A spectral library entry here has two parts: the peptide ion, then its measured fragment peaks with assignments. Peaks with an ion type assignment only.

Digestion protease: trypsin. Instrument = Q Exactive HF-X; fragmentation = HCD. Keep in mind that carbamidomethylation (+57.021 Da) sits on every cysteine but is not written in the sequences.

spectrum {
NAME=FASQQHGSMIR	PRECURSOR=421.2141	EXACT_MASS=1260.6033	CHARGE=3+
- 120.083(100) <Imm-F>
- 563.305(22) <y5>
- 191.121(21) <a2>
- 522.264(19) <y9^2+>
- 700.366(16) <y6>
- 557.784(14) <y10^2+>
- 175.121(11) <y1>
- 104.055(9) <Imm-M>
- 828.424(9) <y7>
- 406.204(7) <y7-NH3^2+>
- 350.686(7) <y6^2+>
- 216.101(7) <internal-SQ>
- 101.073(7) <Imm-Q>
- 470.236(7) <y8-NH3^2+>
- 219.116(7) <b2>
- 548.778(6) <y10-H2O^2+>
- 110.073(6) <Imm-H>
- 405.712(5) <y7-H2O^2+>
- 469.742(5) <y8-H2O^2+>
- 506.283(3) <y4>
- 811.407(3) <y7-NH3>
- 513.257(3) <y9-H2O^2+>
- 513.751(2) <y9-NH3^2+>
- 344.161(2) <internal-SQQ>
}
Probability: 99%

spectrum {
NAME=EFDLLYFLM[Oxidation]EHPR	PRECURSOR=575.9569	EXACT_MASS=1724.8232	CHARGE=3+
- 272.175(100) <y2>
- 120.083(89) <Imm-F>
- 554.774(76) <y8^2+>
- 136.078(65) <Imm-Y>
- 798.405(62) <y6>
- 249.127(62) <a2>
- 283.148(60) <internal-YF-CO>
- 473.241(52) <y7^2+>
- 374.140(50) <b3-H2O>
- 685.316(48) <y5>
- 945.475(41) <y7>
- 259.111(41) <b2-H2O>
- 538.282(40) <y4>
- 229.121(39) <internal-DL>
- 734.406(38) <y6-CH4SO>
- 311.143(37) <internal-YF>
- 399.706(35) <y6^2+>
- 249.163(33) <internal-LY-CO>
- 409.236(33) <y3>
- 201.126(32) <internal-DL-CO>
- 611.315(32) <y9^2+>
- 621.317(31) <y5-CH4SO>
- 881.477(30) <y7-CH4SO>
- 487.224(27) <b4-H2O>
- 199.183(25) <internal-LL-CO>
- 277.159(25) <internal-LY>
- 342.207(21) <internal-DLL>
- 522.774(19) <y8-CH4SO^2+>
- 233.168(19) <internal-FL-CO>
- 441.240(18) <y7-CH4SO^2+>
- 175.122(18) <y1>
- 1108.545(17) <y8>
- 424.229(17) <internal-LYF>
- 227.180(16) <internal-LL>
- 579.314(14) <y9-CH4SO^2+>
- 343.164(13) <y5^2+>
- 392.151(12) <b3>
- 102.057(10) <a1>
- 367.706(10) <y6-CH4SO^2+>
- 261.164(10) <internal-FL>
- 376.192(9) <internal-FDL>
- 263.107(9) <internal-FD>
}
Probability: 99%

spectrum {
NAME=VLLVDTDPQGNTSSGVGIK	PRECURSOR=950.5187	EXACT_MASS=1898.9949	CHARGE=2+
- 1144.611(100) <y12>
- 326.248(72) <b3>
- 213.163(72) <b2>
- 1475.718(31) <y15>
- 185.167(29) <a2>
- 572.810(19) <y12^2+>
- 317.223(18) <y3>
- 1259.642(18) <y13>
- 919.498(15) <y10>
- 1360.691(15) <y14>
- 328.191(13) <internal-LVD>
- 425.317(12) <b4>
- 756.425(11) <b7>
- 397.323(11) <a4>
- 1574.794(10) <y16>
- 431.183(8) <internal-VDTD>
- 147.115(8) <y1>
- 540.347(7) <b5>
- 441.280(6) <internal-LLVD>
- 560.350(6) <y6>
- 473.316(6) <y5>
- 129.104(5) <y1-H2O>
- 1127.581(5) <y12-NH3>
- 862.469(5) <y9>
- 215.106(4) <internal-VD>
}
Probability: 99%

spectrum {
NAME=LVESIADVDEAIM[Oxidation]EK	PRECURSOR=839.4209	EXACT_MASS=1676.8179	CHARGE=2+
- 129.104(100) <y1-H2O>
- 1136.529(94) <y10>
- 213.163(88) <b2>
- 185.168(88) <a2>
- 411.230(44) <b4-H2O>
- 1065.489(43) <y9>
- 423.197(38) <y3>
- 851.391(34) <y7>
- 1072.529(27) <y10-CH4SO>
- 429.244(26) <b4>
- 342.206(23) <b3>
- 1465.708(21) <y13>
- 1336.649(20) <y12>
- 950.467(19) <y8>
- 524.316(17) <b5-H2O>
- 736.365(16) <y6>
- 536.282(16) <y4>
- 1249.610(15) <y11>
- 1001.490(15) <y9-CH4SO>
- 147.115(15) <y1>
}
Probability: 90%

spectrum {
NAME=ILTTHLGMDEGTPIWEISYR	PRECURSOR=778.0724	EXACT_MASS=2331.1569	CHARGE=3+
- 853.432(100) <y6>
- 1063.571(76) <y8>
- 532.290(64) <y8^2+>
- 1269.627(43) <b12>
- 667.350(39) <y5>
- 538.305(28) <y4>
- 199.183(25) <a2>
- 1251.621(22) <b12-H2O>
- 175.122(21) <y1>
- 966.517(21) <y7>
- 425.219(19) <y3>
- 227.179(18) <b2>
- 159.094(18) <Imm-W>
- 1168.577(13) <b11>
- 679.424(11) <b6>
- 982.518(11) <b9>
- 626.313(10) <b12-H2O^2+>
- 516.256(10) <internal-WEIS>
- 1111.558(9) <b10>
}
Probability: 99%

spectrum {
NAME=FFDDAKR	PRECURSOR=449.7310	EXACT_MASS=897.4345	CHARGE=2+
- 120.083(100) <Imm-F>
- 604.314(55) <y5>
- 175.122(46) <y1>
- 267.152(39) <a2>
- 751.382(24) <y6>
- 158.094(14) <y1-NH3>
- 376.197(14) <y6^2+>
- 374.255(12) <y3>
- 489.292(12) <y4>
}
Probability: 90%